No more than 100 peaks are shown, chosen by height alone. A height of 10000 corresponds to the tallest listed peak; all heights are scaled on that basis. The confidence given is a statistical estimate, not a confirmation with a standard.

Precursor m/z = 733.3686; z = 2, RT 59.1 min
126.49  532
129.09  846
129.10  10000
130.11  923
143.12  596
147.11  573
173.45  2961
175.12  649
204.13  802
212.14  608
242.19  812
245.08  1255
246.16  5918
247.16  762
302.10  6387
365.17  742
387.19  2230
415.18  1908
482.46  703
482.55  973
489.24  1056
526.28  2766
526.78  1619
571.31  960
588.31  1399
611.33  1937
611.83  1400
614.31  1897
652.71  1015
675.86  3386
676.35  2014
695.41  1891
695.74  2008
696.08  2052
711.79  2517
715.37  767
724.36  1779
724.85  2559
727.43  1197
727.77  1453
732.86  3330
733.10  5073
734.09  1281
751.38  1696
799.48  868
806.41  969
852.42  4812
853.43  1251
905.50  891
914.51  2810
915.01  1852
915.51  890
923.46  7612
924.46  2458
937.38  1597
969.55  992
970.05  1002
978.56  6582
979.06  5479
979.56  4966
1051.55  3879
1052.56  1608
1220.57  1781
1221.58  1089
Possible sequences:
1) DEGIKATYVGADAR - 0.99
Theoretical neutral mass: 1464.7209 Da
Share of listed intensity explained: 48%
Bond coverage: 11 of 13
From protein: D-galactose/methyl-galactoside binding periplasmic protein MglB (CLOSTASPAR_03035, C0D198)
Taxon: [Clostridium] asparagiforme
Measured neutral mass: 1464.723 Da
Order taken from the database: G10-D12
Identified fragments:
175.12: y1
246.16: y2
489.24: y5
588.31: y6
751.38: y7
852.42: y8
923.46: y9
1051.55: y10
526.28: y10 2+
611.33: y12 2+
675.86: y13 2+
245.08: b2
302.10: b3
415.18: b4
614.31: b6
1220.57: b12
387.19: a4
724.36: parent-H2O 2+
724.85: parent-NH3 2+
242.19: int IK
247.16: y2 iso1
526.78: y10 2+ iso1
611.83: y12 2+ iso1
676.35: y13 2+ iso1
853.43: y8 iso1
924.46: y9 iso1
1052.56: y10 iso1
1221.58: b12 iso1

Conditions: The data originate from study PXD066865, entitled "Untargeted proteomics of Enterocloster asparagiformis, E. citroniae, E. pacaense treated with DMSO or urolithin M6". Conditions of this sample: material: cell lysate; treatment: vehicle (DMSO); time: 4 h. Proteolysis was carried out with trypsin. Analysis was carried out on Orbitrap Fusion.